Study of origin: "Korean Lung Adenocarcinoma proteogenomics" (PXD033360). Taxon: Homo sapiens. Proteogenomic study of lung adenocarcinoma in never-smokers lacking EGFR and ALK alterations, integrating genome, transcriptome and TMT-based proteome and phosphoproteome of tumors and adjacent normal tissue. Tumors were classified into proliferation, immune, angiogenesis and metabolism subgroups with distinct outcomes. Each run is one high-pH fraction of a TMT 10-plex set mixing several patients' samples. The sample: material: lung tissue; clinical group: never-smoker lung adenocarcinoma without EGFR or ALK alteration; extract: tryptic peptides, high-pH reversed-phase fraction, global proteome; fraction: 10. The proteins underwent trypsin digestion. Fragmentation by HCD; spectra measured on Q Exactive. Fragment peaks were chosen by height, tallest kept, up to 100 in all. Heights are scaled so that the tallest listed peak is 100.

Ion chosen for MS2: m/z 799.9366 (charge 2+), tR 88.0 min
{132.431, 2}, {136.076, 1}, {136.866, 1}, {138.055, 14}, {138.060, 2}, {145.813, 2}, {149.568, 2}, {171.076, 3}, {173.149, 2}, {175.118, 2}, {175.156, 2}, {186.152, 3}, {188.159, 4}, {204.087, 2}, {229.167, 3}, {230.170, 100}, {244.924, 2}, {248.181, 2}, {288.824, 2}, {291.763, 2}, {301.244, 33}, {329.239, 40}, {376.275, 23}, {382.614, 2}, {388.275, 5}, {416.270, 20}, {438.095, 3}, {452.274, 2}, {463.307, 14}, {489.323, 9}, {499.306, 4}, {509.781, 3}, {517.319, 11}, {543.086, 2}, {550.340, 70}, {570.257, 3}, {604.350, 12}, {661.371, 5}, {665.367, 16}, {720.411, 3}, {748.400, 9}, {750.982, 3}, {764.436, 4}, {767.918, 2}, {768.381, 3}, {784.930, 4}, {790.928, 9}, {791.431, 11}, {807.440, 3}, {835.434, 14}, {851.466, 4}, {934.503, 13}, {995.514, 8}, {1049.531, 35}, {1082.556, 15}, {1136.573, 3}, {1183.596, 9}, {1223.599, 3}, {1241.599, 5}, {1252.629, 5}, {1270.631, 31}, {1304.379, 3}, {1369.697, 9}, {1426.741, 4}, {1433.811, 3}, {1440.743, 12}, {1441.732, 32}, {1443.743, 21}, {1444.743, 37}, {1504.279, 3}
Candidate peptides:
- [TMT6plex]-VSTSGSSVDSSK[TMT6plex]	0.99
Modified residues: a TMT 6/10/11-plex tag on the N-terminus and a TMT 6/10/11-plex tag on K12; Theoretical neutral mass: 1597.8565 Da; Backbone bonds with an ion: 11 of 11; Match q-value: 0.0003; Protein match: Mediator of RNA polymerase II transcription subunit 1 (MED1, Q15648); Protein positions: 1365-1376; Observed mass: 1597.859 Da; Order taken from the database: none
Marked peaks: 230.170 (whole tag), 301.244 (a1), 329.239 (b1), 376.275 (y1), 388.275 (a2), 416.270 (b2), 463.307 (y2), 489.323 (a3), 499.306 (b3-18), 517.319 (b3), 550.340 (y3), 604.350 (b4), 661.371 (b5), 665.367 (y4), 720.411 (a6), 748.400 (b6), 764.436 (y5), 790.928 (precursor-18(2+)), 791.431 (precursor-18(2+) iso1), 807.440 (a7), 835.434 (b7), 851.466 (y6), 934.503 (b8), 995.514 (y8), 1049.531 (b9), 1082.556 (y9), 1183.596 (y10), 1223.599 (b11), 1252.629 (y11-18), 1270.631 (y11)